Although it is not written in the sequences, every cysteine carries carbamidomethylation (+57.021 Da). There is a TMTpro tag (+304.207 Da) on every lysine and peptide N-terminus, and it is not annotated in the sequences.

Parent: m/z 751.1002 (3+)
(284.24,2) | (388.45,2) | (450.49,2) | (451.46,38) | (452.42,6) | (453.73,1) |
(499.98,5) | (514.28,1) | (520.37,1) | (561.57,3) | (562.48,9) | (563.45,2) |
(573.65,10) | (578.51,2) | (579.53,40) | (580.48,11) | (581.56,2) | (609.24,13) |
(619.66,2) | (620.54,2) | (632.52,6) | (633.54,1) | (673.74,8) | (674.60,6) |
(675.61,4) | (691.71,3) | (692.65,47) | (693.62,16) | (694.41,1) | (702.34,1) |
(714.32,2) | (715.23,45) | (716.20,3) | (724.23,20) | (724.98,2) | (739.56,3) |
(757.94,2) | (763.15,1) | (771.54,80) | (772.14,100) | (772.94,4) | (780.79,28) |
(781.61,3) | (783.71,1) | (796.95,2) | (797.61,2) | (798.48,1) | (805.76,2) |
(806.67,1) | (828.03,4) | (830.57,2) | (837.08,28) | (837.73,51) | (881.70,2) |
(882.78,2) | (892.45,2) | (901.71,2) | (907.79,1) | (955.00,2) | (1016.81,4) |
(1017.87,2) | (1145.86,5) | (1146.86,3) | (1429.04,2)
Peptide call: VDLPTWEAETIIQK (confidence 99%)
Formula: C91[13C]14H169N19[15N]4O30
Protein match: Phosphatidylinositol 3,4,5-trisphosphate 5-phosphatase 1 (INPP5D, Q92835)
Location: 592-605
Measured neutral mass: 2250.279 Da
Stretches of unproven order: V1-L3, P4-T5
Peak assignments: 451.46 [y1], 452.42 [y1 13C], 561.57 [y2-H2O], 562.48 [y2-NH3], 563.45 [y2-NH3 13C], 573.65 [b7++], 579.53 [y2], 580.48 [y2 13C], 609.24 [b8++], 632.52 [b3], 633.54 [b3 13C], 673.74 [b9++], 692.65 [y3], 693.62 [y3 13C], 715.23 [b10-H2O++], 724.23 [b10++], 771.54 [b11-H2O++], 780.79 [b11++], 805.76 [y4], 806.67 [y4 13C], 828.03 [b12-H2O++], 830.57 [b5], 837.08 [b12++], 1016.81 [b6], 1017.87 [b6 13C], 1145.86 [b7], 1146.86 [b7 13C]

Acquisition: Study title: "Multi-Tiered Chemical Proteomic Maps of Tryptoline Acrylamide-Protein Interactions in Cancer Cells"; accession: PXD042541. The material is from Homo sapiens. Sample details: strain: Ramos; material: cells. The digestion used trypsin. These are CID spectra. The fragment scans are low resolution (about ±0.5 m/z).